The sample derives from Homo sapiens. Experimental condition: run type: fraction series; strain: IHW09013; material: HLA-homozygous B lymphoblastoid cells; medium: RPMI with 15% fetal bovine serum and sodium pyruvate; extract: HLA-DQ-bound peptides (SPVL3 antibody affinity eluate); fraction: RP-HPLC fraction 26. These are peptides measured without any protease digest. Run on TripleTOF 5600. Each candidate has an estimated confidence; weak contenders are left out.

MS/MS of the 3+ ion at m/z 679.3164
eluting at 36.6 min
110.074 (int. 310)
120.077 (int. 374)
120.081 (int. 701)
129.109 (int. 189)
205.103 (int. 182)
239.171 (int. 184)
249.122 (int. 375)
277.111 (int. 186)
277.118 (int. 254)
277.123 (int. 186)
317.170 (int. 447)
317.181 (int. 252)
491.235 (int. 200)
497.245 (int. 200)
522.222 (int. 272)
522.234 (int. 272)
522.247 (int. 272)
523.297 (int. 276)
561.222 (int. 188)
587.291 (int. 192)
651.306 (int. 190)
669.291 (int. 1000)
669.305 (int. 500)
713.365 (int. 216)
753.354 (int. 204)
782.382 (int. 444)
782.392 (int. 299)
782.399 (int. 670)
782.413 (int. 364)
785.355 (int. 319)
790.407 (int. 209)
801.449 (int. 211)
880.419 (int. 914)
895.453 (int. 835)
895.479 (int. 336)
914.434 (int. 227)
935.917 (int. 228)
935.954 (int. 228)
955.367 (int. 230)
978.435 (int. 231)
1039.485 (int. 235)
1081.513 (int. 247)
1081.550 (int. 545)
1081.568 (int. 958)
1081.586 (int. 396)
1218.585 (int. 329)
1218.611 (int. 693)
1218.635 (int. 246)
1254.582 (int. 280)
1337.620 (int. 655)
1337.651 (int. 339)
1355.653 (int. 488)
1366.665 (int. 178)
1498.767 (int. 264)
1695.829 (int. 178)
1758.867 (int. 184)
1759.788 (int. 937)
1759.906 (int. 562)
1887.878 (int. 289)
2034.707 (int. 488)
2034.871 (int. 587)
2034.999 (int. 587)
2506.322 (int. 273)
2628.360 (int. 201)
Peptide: FESWMHHWLLFEMSR 99%
Theoretical neutral mass: 2034.9233 Da
Error: +2.0 ppm
Intensity explained: 34%
Backbone bonds with an ion: 8 of 14
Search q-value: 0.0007
Organism: Homo sapiens
Precursor neutral mass: 2034.927 Da
Stretches of unproven order: F1-E2, S3-M5, E12-R15
Fragment matches:
* 522.234 = y4
* 669.305 = y5
* 782.382 = y6
* 895.479 = y7
* 1081.550 = y8
* 1218.611 = y9
* 1355.653 = y10
* 1759.788 = y13
* 880.419 = y13²⁺
* 277.118 = b2
* 955.367 = b7
* 1254.582 = b9
* 651.306 = y5-H2O
* 1337.651 = y10-H2O
* 935.917 = y14-H2O²⁺
* 249.122 = a2
* 110.074 = imm(H)
* 120.081 = imm(F)